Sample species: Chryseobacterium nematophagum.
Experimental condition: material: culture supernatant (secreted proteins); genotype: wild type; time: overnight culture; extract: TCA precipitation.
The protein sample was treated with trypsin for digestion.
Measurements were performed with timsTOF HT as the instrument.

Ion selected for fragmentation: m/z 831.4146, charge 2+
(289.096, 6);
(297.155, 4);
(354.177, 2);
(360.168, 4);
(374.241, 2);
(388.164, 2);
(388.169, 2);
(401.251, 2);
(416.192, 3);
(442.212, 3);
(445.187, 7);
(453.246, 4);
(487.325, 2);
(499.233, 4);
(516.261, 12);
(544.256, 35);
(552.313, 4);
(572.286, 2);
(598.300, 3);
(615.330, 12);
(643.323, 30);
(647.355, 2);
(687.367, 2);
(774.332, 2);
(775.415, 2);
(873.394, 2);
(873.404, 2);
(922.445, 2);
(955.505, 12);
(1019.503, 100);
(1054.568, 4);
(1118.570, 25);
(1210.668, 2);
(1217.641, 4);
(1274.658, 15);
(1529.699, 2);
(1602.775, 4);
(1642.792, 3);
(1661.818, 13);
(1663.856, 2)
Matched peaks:
mz,ion
374.241,y3 +QVK
487.325,y4 +L
647.355,y5 +C(+57.02)
775.415,y6 +Q
922.445,y7 +M(+15.99)
1019.503,y8 +P
1118.570,y9 +V
1217.641,y10 +V
1274.658,y11 +G
687.367,y12^2 +V
289.096,b3 +AGC(+57.02)
388.164,b4 +V
445.187,b5 +G
544.256,b6 +V
643.323,b7 +V
955.505,y8-CH4SO
1054.568,y9-CH4SO
1210.668,y11-CH4SO
360.168,a4
516.261,a6
615.330,a7
1661.818,parent
774.332,PM(+15.99)QC(+57.02)LQ internal
First choice: AGC(+57.02)VGVVPM(+15.99)QC(+57.02)LQVK (prob. 0.99)
Modifications: carbamidomethylation on C3, oxidation on M9 and carbamidomethylation on C11
Chemical formula: C69H120N20O21S3
Monoisotopic mass: 1660.8099 Da
Cleavage: one end was not made by the enzyme
Residues the ladder does not order: A1-C3, Q13-K15